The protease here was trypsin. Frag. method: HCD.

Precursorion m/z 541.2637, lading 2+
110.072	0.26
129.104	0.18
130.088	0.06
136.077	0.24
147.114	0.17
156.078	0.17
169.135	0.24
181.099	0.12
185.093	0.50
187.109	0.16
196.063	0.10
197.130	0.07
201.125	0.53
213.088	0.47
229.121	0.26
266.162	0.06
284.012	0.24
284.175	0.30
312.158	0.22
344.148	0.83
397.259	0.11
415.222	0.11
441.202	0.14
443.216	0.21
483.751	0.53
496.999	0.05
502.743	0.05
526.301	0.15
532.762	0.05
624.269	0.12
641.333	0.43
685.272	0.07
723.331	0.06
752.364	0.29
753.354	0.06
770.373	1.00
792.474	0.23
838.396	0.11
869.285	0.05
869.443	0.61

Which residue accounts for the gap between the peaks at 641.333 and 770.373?
Difference 129.040, in line with glutamate (E) (residue mass 129.043).

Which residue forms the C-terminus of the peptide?
K, lysine.

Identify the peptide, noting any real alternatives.
DPVEDELHK [secure, 99%]

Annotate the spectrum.
110.072 [imm. H], 129.104 [y1-H2O], 130.088 [y1-NH3], 147.114 [y1], 169.135 [internal PV-CO], 185.093 [a2], 197.130 [internal PV], 201.125 [internal VE-CO], 213.088 [b2], 229.121 [internal VE], 266.162 [y2-H2O], 284.175 [y2], 312.158 [b3], 344.148 [internal VED], 397.259 [y3], 441.202 [b4], 483.751 [y8 2+], 526.301 [y4], 641.333 [y5], 685.272 [b6], 752.364 [y6-H2O], 753.354 [y6-NH3], 770.373 [y6], 869.443 [y7]

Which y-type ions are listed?
y1, y2, y3, y4, y5, y6, y7 and y8.

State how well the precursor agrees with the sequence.
Using the theoretical m/z of 541.2617, one obtains an error of +3.8 ppm.

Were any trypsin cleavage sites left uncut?
No.